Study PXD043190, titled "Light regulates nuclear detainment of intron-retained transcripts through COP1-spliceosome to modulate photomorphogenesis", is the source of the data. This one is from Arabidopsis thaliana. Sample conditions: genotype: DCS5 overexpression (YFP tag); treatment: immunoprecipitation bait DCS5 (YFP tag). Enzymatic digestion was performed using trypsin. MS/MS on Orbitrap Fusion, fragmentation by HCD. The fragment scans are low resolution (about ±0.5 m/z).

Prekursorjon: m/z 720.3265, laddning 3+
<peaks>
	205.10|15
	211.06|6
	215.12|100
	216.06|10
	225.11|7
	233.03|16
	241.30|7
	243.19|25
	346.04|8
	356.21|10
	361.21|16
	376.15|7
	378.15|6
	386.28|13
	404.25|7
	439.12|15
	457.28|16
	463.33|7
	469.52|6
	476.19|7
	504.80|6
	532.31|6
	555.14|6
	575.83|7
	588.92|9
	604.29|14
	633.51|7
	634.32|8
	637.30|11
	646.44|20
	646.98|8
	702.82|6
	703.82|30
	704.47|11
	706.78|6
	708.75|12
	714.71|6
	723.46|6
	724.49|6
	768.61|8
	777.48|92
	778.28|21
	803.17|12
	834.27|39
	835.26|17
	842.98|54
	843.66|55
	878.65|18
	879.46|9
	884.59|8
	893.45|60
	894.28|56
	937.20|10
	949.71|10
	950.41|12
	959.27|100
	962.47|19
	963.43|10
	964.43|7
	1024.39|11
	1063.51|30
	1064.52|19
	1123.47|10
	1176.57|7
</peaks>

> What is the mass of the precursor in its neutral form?
Neutral mass: 2157.958 Da; formula: (m/z − 1.00728) × 3.

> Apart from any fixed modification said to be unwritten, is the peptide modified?
None to report.

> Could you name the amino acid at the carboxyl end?
R, arginine.

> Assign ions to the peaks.
- 215.12: a2
- 225.11: b2-H2O
- 243.19: b2
- 356.21: b3-H2O
- 361.21: y3
- 457.28: b4-H2O
- 476.19: y4
- 532.31: y9++
- 588.92: y10++
- 604.29: y5
- 637.30: y11-H2O++
- 646.44: y11++
- 703.82: y12++
- 777.48: y13++
- 834.27: y7
- 835.26: y7 isotope
- 842.98: y14++
- 884.59: y15-H2O++
- 893.45: y15++
- 950.41: y16-NH3++ or y16-H2O++
- 959.27: y16++
- 962.47: y8
- 963.43: y8 isotope
- 1063.51: y9
- 1064.52: y9 isotope
- 1176.57: y10

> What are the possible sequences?
EIMTMFDDLTKDDQDSVR (very strong, 99%)

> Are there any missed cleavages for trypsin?
Missed after K11; count 1.

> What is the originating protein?
Serine/threonine-protein phosphatase 2A 65 kDa regulatory subunit A alpha isoform (PP2AA1, Q38845), residues 202 to 219.